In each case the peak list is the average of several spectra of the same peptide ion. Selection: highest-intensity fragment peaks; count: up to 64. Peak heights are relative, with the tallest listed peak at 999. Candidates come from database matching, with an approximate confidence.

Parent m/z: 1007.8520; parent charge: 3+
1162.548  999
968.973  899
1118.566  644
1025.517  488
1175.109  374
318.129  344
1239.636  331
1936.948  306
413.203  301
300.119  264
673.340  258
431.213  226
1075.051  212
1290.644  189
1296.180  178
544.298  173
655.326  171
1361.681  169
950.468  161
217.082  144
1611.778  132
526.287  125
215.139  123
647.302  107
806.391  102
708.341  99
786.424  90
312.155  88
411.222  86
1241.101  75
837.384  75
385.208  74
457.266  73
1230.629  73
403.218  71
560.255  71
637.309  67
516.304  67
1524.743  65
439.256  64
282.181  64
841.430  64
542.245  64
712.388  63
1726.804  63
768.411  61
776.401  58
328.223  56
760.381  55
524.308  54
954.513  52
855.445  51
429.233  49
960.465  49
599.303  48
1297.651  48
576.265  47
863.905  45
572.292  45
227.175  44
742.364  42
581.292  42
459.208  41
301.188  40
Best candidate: TDTLLEISVLPLDSYAKPDIEANYQGR
Match probability: 99%
Could also be: none close
Bond coverage: 19 of 26
From protein: Outer membrane protein Slp (slp, P37194)
Assignments: [(215.139, "int(TL)"), (217.082, "b2"), (227.175, "int(LL)"), (300.119, "b3-18"), (318.129, "b3"), (328.223, "int(TLL)"), (403.218, "a4"), (413.203, "b4-18"), (429.233, "int(EISV)"), (431.213, "b4"), (439.256, "int(LPLD)"), (457.266, "int(TLLE)"), (516.304, "a5"), (526.287, "b5-18"), (544.298, "b5"), (576.265, "int(PLDSY)"), (637.309, "y5"), (647.302, "int(PLDSYA)"), (655.326, "b6-18"), (673.340, "b6"), (708.341, "y6"), (768.411, "b7-18"), (786.424, "b7"), (806.391, "y14^2"), (837.384, "y7"), (855.445, "b8-18"), (863.905, "y15^2"), (950.468, "y8"), (954.513, "b9-18"), (960.465, "y17-17^2"), (968.973, "y17^2"), (1025.517, "y18^2"), (1075.051, "y19^2"), (1118.566, "y20^2"), (1162.548, "y10"), (1175.109, "y21^2"), (1230.629, "y22-18^2"), (1239.636, "y22^2"), (1290.644, "y11"), (1296.180, "y23^2"), (1361.681, "y12"), (1524.743, "y13"), (1611.778, "y14"), (1726.804, "y15"), (1936.948, "y17")]

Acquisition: The sample was taken from Escherichia coli. MS/MS fragmentation: HCD.